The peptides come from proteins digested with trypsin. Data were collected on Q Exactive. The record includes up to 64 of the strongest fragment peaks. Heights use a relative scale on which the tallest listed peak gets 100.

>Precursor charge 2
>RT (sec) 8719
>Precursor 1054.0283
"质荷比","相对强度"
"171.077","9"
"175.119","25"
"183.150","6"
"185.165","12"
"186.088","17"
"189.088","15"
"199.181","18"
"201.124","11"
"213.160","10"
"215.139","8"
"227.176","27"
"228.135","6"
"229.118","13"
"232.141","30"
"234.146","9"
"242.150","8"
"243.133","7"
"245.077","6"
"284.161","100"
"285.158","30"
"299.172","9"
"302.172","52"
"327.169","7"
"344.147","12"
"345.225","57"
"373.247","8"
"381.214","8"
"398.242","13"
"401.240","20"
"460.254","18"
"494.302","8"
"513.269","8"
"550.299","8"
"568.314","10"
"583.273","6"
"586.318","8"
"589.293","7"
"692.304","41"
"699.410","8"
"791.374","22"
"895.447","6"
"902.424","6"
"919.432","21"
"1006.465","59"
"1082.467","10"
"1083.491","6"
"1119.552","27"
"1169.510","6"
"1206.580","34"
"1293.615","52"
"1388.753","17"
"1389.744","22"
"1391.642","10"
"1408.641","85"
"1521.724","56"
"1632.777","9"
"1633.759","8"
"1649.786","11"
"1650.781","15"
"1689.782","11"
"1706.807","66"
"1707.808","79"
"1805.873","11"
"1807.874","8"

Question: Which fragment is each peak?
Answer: 175.119 [y1+], 232.141 [y2+], 345.225 [y3+], 460.254 [y4+], 589.293 [y5+], 692.304 [y6+], 791.374 [y7+], 919.432 [y8+], 1006.465 [y9+], 1119.552 [y10+], 1206.580 [y11+], 1293.615 [y12+], 1408.641 [y13+], 1521.724 [y14+], 1649.786 [y15+], 1706.807 [y16+], 1805.873 [y17+], 189.088 [b2+], 302.172 [b3+], 401.240 [b4+], 586.318 [b6+], 699.410 [b7+], 1689.782 [y16-NH3+], 171.077 [b2-H2O+], 284.161 [b3-H2O+], 568.314 [b6-H2O+], 373.247 [a4+], 185.165 [IV-CO internal], 186.088 [GQ internal], 201.124 [SL internal], 213.160 [IV internal], 215.139 [TI internal], 228.135 [QV internal], 229.118 [LD internal], 242.150 [QL internal], 245.077 [ED internal], 285.158 [VGQ internal], 299.172 [GQL internal], 398.242 [IVGQ internal], 1650.781 [y15+ M+1], 1707.808 [y16+ M+1]

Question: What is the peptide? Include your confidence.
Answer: STIVGQLDSSLSQVCEDIGR
Estimated probability: 0.99

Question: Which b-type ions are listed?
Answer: b2, b3, b4, b6 and b7.